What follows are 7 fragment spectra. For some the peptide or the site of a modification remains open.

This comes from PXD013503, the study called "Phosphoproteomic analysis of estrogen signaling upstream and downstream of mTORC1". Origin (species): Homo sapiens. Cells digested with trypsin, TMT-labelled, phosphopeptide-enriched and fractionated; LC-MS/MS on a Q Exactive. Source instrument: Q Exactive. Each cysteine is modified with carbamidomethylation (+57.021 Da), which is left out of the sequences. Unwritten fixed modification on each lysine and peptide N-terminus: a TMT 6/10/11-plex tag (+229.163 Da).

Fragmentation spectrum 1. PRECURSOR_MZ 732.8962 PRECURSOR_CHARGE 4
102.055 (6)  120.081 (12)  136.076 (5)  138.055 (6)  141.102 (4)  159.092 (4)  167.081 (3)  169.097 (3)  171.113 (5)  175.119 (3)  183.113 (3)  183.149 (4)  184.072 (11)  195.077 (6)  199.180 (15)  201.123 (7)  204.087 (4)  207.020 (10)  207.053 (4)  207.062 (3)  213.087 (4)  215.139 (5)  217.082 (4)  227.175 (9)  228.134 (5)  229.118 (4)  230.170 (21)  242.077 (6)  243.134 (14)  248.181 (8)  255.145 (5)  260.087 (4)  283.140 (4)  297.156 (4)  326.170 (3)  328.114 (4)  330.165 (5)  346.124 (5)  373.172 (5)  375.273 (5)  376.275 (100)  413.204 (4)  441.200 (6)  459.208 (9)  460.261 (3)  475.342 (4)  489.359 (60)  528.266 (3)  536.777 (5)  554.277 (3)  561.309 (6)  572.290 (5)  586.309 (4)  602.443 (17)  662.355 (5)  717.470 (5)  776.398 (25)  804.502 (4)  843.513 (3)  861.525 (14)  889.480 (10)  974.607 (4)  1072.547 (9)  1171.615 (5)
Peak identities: nothing assigned
ID: unidentified

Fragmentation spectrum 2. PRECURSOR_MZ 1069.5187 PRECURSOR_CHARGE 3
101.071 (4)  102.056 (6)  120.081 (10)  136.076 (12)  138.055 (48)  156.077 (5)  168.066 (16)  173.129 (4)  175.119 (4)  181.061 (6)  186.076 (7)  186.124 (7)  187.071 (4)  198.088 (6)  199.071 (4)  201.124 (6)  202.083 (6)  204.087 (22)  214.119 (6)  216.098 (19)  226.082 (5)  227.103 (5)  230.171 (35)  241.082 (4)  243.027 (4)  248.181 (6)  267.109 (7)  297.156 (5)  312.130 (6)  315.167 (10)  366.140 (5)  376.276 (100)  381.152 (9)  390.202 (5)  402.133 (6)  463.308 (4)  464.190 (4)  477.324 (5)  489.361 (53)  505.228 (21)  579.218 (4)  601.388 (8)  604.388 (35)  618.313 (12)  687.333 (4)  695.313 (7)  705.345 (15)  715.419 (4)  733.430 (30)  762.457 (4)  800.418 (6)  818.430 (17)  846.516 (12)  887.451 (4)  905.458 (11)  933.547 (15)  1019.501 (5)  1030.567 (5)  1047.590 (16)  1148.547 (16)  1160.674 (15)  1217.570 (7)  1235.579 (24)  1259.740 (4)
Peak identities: nothing assigned
ID: not identified

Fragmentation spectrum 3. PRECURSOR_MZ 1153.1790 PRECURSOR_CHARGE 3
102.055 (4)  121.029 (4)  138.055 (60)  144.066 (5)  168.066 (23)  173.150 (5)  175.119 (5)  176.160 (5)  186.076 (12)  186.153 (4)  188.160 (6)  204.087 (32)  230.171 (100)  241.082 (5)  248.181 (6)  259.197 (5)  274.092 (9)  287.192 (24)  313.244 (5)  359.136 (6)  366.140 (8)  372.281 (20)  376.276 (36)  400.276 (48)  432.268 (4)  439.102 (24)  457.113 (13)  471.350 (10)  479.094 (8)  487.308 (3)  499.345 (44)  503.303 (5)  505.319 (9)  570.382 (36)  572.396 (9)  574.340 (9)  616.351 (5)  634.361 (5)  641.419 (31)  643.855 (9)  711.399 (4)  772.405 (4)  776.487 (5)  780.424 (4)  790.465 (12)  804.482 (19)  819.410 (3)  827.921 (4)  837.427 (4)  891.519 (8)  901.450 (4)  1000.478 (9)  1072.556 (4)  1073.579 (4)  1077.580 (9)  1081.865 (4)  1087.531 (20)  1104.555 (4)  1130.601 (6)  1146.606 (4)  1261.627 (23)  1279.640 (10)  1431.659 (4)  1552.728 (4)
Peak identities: 102.055 imm E | 230.171 whole tag | 259.197 a1 | 287.192 b1 | 372.281 a2 | 376.276 y1 | 400.276 b2 | 471.350 a3 | 487.308 y2-H2O | 499.345 b3 | 505.319 y2 | 570.382 b4 | 616.351 y3-H2O | 634.361 y3 | 641.419 b5 | 643.855 y9^2 | 772.405 y11^2 | 776.487 a6 | 790.465 y4 | 804.482 b6 | 827.921 y12-H2O^2 | 891.519 b7 | 901.450 y13^2 | 1000.478 y15-H3PO4^2 | 1073.579 y7 | 1077.580 b9 | 1130.601 y8 | 1146.606 b10-H3PO4 | 1261.627 b11-H3PO4
ID: GLVAAYSGES(ph)DS(ph)EEEQERGGPEREEK with an M+1 precursor
Assignment confidence: near certain
Intensity explained: 60%

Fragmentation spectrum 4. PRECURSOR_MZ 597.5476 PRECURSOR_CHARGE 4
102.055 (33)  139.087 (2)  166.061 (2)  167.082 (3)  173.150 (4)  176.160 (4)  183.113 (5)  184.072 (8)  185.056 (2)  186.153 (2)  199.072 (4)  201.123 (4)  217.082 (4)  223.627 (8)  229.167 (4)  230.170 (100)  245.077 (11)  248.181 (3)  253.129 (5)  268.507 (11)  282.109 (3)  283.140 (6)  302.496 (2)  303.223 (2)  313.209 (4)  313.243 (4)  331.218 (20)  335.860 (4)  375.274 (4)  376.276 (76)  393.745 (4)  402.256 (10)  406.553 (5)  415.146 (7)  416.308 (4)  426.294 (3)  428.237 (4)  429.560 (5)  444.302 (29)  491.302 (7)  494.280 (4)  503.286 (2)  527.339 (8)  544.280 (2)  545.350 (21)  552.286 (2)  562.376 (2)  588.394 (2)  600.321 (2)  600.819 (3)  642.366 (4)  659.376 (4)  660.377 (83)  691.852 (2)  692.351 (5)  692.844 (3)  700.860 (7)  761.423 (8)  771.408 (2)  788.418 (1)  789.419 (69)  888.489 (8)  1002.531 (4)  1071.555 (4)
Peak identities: nothing assigned
ID: not identified

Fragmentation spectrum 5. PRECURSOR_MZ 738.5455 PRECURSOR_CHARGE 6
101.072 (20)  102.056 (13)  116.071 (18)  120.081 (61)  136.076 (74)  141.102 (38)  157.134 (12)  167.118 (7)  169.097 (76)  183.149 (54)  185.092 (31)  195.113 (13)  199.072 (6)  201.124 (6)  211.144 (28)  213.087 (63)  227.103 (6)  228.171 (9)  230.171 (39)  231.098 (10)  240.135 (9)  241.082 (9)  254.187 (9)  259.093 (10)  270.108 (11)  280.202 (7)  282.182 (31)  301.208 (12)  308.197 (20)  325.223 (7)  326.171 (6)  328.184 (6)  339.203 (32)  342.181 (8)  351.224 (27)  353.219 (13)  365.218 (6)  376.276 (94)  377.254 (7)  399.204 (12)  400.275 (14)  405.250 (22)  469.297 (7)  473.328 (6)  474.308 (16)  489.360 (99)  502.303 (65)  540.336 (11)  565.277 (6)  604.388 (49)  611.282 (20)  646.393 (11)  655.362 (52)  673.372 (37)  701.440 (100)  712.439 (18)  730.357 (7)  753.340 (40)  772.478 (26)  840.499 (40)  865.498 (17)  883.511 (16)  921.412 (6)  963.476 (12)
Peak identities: nothing assigned
ID: unassigned

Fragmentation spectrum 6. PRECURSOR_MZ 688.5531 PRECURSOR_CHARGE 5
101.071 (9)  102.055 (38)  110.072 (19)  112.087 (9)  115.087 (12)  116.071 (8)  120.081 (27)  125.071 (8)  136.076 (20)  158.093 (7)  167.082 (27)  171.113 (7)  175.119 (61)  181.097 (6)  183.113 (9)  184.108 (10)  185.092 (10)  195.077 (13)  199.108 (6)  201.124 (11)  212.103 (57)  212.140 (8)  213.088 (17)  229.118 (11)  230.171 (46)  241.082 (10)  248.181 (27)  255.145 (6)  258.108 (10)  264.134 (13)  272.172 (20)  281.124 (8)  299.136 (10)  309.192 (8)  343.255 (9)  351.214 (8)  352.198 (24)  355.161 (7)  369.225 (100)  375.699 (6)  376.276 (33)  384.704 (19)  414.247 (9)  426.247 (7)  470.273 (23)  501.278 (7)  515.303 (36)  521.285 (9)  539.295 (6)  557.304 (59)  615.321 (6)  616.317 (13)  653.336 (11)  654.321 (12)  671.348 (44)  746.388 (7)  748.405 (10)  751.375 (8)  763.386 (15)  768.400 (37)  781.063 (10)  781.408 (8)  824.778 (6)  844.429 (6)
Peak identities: nothing assigned
ID: no peptide assigned

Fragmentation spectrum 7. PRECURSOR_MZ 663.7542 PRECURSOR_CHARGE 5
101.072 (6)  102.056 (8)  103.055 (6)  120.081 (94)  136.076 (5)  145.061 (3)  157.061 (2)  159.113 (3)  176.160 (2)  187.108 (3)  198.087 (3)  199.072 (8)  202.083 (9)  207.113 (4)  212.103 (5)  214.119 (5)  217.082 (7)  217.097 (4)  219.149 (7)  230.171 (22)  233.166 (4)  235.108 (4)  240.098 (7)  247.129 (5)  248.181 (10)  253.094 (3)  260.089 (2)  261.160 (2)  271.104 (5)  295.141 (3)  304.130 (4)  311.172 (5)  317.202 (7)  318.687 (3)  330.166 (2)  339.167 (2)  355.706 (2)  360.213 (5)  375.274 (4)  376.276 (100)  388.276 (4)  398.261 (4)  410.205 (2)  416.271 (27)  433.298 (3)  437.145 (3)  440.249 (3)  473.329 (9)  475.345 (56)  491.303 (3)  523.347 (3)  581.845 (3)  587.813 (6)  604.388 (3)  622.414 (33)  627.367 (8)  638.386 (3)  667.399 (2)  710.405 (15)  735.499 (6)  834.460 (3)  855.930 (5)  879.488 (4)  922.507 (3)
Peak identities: nothing assigned
ID: unidentified